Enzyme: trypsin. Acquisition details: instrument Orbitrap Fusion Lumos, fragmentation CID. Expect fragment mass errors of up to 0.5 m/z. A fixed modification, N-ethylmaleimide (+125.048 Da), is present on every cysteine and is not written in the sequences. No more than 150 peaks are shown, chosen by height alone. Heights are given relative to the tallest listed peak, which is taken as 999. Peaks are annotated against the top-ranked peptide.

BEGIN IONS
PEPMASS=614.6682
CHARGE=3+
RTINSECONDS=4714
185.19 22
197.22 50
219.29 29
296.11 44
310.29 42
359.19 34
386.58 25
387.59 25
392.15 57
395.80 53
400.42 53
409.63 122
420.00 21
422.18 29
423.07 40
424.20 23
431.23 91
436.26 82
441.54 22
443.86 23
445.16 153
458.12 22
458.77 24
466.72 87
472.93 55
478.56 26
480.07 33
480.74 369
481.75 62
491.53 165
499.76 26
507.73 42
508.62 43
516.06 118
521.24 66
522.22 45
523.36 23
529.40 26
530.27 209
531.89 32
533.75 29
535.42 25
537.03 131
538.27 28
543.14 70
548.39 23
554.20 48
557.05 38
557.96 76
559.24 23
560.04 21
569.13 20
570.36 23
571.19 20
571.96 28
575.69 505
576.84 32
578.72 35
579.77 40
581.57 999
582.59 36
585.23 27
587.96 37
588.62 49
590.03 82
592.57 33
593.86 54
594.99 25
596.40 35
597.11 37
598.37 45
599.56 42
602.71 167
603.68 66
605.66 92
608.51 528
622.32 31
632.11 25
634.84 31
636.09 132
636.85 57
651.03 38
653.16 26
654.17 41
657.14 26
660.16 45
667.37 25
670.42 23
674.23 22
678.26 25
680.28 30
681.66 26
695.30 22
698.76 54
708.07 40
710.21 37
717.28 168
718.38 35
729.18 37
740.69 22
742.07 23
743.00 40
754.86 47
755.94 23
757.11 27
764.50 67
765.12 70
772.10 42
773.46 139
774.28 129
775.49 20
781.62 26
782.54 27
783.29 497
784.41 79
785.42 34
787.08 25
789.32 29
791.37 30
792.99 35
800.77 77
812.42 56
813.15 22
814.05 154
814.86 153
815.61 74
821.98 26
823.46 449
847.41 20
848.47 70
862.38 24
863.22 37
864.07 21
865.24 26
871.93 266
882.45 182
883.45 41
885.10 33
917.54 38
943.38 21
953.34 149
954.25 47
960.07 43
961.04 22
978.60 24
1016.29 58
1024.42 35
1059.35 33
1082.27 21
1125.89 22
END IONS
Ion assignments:
- y3+ +FEK, 423.07
- y4+ +N, 537.03
- y5+ +V, 636.09
- y6+ +F, 783.29
- y7+ +V, 882.45
- y8+ +A, 953.34
- y9+ +A, 1024.42
- y15++, 823.46
- y16++ +P, 871.93
- y16+++, 581.57
- b3+ +VPV, 296.11
- b8++, 409.63
- b9++ +A, 445.16
- b10++ +A, 480.74
- b11++ +V, 530.27
- y16-H2O+++, 575.69
- b9-H2O++, 436.26
- b7+ or y13++, 717.28
- parent-H2O+++, 608.51
- y6+ 13C, 784.41
- y7+ 13C, 883.45
- y8+ 13C, 954.25
Leading candidate: VPVLNGHTAAVFVNFEK - 99%
Mods: none | Calculated monoisotopic mass: 1840.9836 Da | Matched intensity: 49% | Bonds covered: 10 of 16 | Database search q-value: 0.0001 | Measured neutral mass: 1840.983 Da | Order not fixed by the main ion series: L4-T8, F15-K17